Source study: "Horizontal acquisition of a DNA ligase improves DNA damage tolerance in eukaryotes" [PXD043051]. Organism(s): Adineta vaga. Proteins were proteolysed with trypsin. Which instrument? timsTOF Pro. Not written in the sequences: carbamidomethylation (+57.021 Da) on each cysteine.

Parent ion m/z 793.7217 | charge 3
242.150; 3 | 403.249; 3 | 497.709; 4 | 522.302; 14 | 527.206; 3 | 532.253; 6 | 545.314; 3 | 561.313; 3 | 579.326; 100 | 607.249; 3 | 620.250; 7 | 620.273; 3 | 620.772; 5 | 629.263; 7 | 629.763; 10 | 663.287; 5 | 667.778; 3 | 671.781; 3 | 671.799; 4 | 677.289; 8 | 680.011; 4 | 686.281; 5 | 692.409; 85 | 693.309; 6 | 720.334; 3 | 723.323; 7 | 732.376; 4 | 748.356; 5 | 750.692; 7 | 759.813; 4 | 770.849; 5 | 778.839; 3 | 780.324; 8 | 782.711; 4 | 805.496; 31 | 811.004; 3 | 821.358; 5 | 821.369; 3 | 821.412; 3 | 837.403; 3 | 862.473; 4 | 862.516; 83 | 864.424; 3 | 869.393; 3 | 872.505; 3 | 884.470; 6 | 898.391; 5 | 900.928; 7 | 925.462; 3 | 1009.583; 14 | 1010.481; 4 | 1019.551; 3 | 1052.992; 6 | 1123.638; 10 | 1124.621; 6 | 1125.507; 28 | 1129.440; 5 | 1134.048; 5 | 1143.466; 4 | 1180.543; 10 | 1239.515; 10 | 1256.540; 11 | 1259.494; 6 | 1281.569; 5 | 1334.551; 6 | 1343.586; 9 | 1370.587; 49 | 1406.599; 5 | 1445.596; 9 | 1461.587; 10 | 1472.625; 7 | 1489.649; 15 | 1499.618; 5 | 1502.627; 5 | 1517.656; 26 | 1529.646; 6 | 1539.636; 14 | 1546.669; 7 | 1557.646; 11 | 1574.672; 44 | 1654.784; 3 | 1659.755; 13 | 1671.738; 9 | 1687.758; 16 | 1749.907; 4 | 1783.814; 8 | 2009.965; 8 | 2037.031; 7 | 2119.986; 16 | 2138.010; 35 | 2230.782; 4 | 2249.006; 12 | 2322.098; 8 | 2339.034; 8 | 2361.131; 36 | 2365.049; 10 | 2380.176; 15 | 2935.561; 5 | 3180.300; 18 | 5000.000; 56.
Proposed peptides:
1. IQQCTHELDMNFGLLGSLFR [almost certain, 99%]
Modified residues: only the fixed ones | Molecular formula: C104H163N29O31S2 | Calculated monoisotopic mass: 2378.1511 Da | Mass error: -3.3 ppm | Explained intensity: 57% | Backbone bonds with an ion: 12 of 19 | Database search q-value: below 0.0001 | Neutral mass: 2378.143 Da
Explained peaks:
242.150: b2
403.249: y7++
522.302: y4
527.206: int QCTH
561.313: y5-H2O
579.326: y5
677.289: b11-NH3++
692.409: y6
778.839: b13-H2O++
805.496: y7
862.516: y8
900.928: b15++
925.462: y16++
1009.583: y9
1010.481: b8
1123.638: y10
1125.507: b9
1239.515: b10-NH3
1256.540: b10
1370.587: b11
1489.649: a12
1517.656: b12
1557.646: b13-NH3
1574.672: b13
1659.755: a14
1687.758: b14
1783.814: b15-NH3
2009.965: y17
2119.986: y18-H2O
2138.010: y18